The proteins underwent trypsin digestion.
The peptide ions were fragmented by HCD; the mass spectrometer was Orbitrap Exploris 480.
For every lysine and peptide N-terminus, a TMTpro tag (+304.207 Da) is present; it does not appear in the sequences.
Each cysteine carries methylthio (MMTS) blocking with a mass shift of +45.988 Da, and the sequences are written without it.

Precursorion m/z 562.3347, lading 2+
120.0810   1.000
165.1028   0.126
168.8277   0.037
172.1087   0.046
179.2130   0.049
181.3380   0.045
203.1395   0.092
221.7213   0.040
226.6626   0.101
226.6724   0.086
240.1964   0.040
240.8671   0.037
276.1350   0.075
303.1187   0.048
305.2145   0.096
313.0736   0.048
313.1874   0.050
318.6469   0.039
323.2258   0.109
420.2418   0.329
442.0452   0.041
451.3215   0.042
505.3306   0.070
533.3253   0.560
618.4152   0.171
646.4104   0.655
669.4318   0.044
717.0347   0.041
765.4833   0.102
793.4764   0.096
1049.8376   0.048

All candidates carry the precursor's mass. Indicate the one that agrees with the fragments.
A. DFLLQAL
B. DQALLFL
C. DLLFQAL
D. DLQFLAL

It is C, DLLFQAL.

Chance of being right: 95%
Ion assignments: 120.0810 is Imm-F, 646.4104 is b3, 533.3253 is b2, 420.2418 is b1, 618.4152 is a3, 765.4833 is a4, 793.4764 is b4, 305.2145 is cleaved tag, 203.1395 is y2, 276.1350 is int FQ, 505.3306 is a2, 313.1874 is y3-H2O